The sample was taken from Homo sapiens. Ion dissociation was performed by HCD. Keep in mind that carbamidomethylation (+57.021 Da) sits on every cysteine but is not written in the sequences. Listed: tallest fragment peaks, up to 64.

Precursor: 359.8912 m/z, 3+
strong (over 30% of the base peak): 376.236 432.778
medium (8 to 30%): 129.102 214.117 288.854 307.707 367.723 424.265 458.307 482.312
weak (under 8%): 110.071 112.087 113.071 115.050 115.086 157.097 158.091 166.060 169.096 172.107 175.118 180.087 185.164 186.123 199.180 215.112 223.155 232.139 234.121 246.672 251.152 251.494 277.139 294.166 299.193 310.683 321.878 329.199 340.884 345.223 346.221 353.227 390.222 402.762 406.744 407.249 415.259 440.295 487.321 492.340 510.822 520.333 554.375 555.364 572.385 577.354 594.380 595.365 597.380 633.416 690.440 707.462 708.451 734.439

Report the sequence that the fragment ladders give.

The 3+ precursor at m/z 359.8912 corresponds to a neutral mass of 1076.652 Da.

y fragments, read from the C-terminus, starting with one water and one proton (19.018):
y1 175.118: +156.100 = R
y2 232.139: +57.021 = G
y3 345.223: +113.084 = L/I
y4 458.307: +113.084 = L/I
y5 595.365: +137.058 = H
y6 708.451: +113.086 = L/I
Remaining mass between the last y ion and MH+: 369.21 = a stretch that the mass alone does not identify

For the b series, read from the N-terminus and start from a proton (1.007):
b(n) 115.050: +114.043 = maybe N, or G + G
b(n) 214.117: +99.067 = V

Joining the ladders at b 214.117 and y 708.451: 156.10 = R

Sequence with mass gaps: [gap 114.043]VRLHLLGR. Read L as L or I.

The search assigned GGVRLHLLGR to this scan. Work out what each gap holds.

114.043 = GG (calculated 114.043)
Peptide mass: 1076.657 Da (calculated).

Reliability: very strong, 99%
Annotated peaks: 432.778 y7²⁺; 482.312 y8²⁺; 458.307 y4; 288.854 y7³⁺; 129.102 internal GV-CO; 424.265 y7-NH3²⁺; 214.117 b3; 175.118 y1; 110.071 immonium H; 232.139 y2; 345.223 y3; 510.822 y9²⁺; 407.249 internal RLH; 157.097 internal GV; 340.884 y9³⁺; 708.451 y6; 215.112 y2-NH3; 115.050 b2; 158.091 y1-NH3; 321.878 y8³⁺; 112.087 immonium R-NH3; 595.365 y5; 520.333 internal RLHL; 310.683 b6²⁺; 186.123 a3; 440.295 y4-H2O